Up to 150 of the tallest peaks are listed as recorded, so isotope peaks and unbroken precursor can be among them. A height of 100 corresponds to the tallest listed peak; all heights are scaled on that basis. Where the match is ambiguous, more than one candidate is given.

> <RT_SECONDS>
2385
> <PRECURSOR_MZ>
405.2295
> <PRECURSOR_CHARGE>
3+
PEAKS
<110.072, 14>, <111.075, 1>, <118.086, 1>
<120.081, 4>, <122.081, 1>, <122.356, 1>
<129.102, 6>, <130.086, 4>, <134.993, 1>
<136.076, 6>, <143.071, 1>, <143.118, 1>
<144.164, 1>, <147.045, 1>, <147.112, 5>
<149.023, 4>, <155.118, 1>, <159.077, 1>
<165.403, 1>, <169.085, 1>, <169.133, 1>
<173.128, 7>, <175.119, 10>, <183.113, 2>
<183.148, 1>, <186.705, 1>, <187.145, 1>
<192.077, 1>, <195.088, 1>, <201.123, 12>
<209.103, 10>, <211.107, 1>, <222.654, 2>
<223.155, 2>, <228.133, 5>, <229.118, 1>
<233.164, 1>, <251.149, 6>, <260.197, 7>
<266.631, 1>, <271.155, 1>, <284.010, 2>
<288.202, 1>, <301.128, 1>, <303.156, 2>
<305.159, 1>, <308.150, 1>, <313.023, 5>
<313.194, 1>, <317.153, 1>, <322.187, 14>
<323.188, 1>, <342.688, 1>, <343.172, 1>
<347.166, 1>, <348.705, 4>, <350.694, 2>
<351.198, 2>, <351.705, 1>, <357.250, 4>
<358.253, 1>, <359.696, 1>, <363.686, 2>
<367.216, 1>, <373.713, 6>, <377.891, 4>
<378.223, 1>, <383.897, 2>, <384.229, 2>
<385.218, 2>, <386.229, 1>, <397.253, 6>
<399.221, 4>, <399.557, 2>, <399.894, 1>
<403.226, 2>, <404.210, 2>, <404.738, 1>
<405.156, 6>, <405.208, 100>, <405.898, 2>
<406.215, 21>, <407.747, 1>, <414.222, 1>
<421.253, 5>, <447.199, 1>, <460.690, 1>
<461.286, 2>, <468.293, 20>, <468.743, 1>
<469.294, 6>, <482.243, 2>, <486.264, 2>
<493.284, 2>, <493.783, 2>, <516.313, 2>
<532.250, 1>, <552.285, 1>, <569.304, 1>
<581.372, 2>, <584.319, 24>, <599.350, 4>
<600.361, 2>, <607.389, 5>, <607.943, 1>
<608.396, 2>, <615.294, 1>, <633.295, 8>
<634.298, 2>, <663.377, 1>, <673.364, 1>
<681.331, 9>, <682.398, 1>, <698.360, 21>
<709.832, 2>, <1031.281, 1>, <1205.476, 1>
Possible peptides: {"DLRM[+15.9949]TLAHIK": "almost certain, 99%"}
Theoretical neutral mass: 1212.6649 Da; Source protein: MHC class I polypeptide-related sequence A (MICA, Q29983); Protein positions: 95-104; Species: Homo sapiens; Precursor neutral mass: 1212.667 Da; Residues the ladder does not order: D1-L2
Fragment assignments: 110.072 imm H | 111.075 imm H isotope | 129.102 y1-H2O | 130.086 y1-NH3 | 147.112 y1 | 201.123 a2 | 211.107 b2-H2O | 229.118 b2 | 260.197 y2 | 266.631 b4 2+ | 308.150 b5-H2O 2+ | 317.153 b5 2+ | 322.187 int(LAH) | 323.188 int(LAH) isotope | 383.897 prec-CH4SO 3+ | 384.229 prec-CH4SO 3+ isotope | 385.218 b3 | 397.253 y3 | 399.221 prec-H2O 3+ | 399.557 prec-H2O 3+ isotope | 399.894 prec-H2O 3+ 2nd isotope | 461.286 y8-CH4SO 2+ | 468.293 y4 | 468.743 b8-H2O 2+ | 469.294 y4 isotope | 493.284 y8 2+ | 532.250 b4 | 569.304 b5-CH4SO | 581.372 y5 | 615.294 b5-H2O | 633.295 b5 | 634.298 b5 isotope

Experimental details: The sample was taken from Homo sapiens. Proteolysis was carried out with trypsin. Fragmentation | HCD.